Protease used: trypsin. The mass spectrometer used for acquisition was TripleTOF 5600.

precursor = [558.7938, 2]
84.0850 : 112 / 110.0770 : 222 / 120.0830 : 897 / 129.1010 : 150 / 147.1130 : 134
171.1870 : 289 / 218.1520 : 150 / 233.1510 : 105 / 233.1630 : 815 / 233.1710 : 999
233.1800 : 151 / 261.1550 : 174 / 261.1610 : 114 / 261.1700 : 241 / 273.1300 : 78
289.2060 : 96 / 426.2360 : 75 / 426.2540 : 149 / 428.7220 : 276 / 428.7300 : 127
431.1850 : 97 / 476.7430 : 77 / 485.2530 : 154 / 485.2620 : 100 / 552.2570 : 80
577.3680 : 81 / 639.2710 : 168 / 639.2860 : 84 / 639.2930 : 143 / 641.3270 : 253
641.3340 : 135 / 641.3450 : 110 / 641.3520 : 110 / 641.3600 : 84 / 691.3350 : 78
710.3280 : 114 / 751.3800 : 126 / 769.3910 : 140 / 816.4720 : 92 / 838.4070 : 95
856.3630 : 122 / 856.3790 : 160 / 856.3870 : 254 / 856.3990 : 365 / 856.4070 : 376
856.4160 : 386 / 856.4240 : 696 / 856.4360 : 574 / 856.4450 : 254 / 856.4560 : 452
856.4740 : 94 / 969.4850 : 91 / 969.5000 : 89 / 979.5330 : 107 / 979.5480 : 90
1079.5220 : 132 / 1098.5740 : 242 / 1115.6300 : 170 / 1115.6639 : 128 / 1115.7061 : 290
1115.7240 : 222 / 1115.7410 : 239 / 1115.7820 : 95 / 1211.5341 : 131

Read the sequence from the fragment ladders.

The precursor ion at m/z 558.7938 carries charge 2+, so its neutral mass is 1115.573 Da.

y ions: C-terminus first, starting mass water plus a proton (19.018):
y1 147.1130: +128.0952 = K
y2 218.1520: +71.0390 = A
y4 426.2540: +208.1020 = tentatively A + H, order unknown
y6 641.3340: +215.0800 = tentatively N + T, or Q + S, order unknown
y7 769.3910: +128.0570 = Q
y8 856.4240: +87.0330 = S
y9 969.5000: +113.0760 = L/I
Interval from the last y ion to the full peptide (MH+): 147.08 = F

Stepping through the b ions from the N-terminus, beginning from a proton (1.007):
b2 261.1610: +260.1537 = tentatively F + L/I, order unknown
b 691.3350: +430.1740 = a gap that this step does not resolve

From these steps alone: FLSQ<215.0800><208.1020>AK. Read L as L or I.

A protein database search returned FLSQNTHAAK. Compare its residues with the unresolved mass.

- NT: calculated 215.091, observed 215.0800
- HA: calculated 208.096, observed 208.1020
Whole peptide: calculated 1115.572 Da, measured 1115.573.

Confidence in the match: 0.99
Explained peaks: [(120.08, "immonium F"), (129.10, "y1-18"), (147.11, "y1"), (218.15, "y2"), (233.16, "a2"), (261.16, "b2"), (426.25, "y4"), (428.72, "y8^2"), (476.74, "b9-18^2"), (485.26, "y9^2"), (641.33, "y6"), (691.34, "b6"), (751.38, "y7-18"), (769.39, "y7"), (838.41, "y8-18"), (856.42, "y8"), (969.50, "y9")]